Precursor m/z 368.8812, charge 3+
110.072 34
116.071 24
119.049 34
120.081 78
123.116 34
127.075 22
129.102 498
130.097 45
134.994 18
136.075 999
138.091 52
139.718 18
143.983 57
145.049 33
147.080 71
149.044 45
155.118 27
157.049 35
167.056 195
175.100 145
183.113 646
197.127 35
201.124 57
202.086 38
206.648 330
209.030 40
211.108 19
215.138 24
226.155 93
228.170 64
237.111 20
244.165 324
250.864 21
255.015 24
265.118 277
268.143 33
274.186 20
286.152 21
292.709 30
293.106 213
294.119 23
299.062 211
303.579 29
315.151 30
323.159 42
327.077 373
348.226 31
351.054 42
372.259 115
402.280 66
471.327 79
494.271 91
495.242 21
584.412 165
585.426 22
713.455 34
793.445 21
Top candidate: EVYELVKPK
Conf.: 0.99
Chemical formula: C52H85N11O15
Monoisotopic mass: 1103.6227 Da
Precursor error: -0.8 ppm
Backbone bonds with an ion: 5 of 8
Residues whose order the peaks leave open: E1-Y3, P8-K9
Matched peaks: 129.102 (y1-H2O), 136.075 (imm Y), 201.124 (a2), 211.108 (b2-H2O), 226.155 (y2-H2O), 244.165 (y2), 292.709 (y5²⁺), 348.226 (y6-H2O²⁺), 372.259 (y3), 471.327 (y4), 584.412 (y5), 713.455 (y6)

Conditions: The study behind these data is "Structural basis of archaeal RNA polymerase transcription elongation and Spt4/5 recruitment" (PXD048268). Species: Pyrococcus furiosus. Experimental condition: strain: HisOnly; material: His-tag affinity eluate from cell lysate; genotype: plasmid expressing 6xHis-tag only; treatment: pulldown bait: His-tag only (control); time: 12 hours growth; medium: half-strength SME with yeast extract, peptone, pyruvate; setting: 95 °C, anaerobic. The sample was digested using trypsin. Spectra were acquired on Q Exactive HF.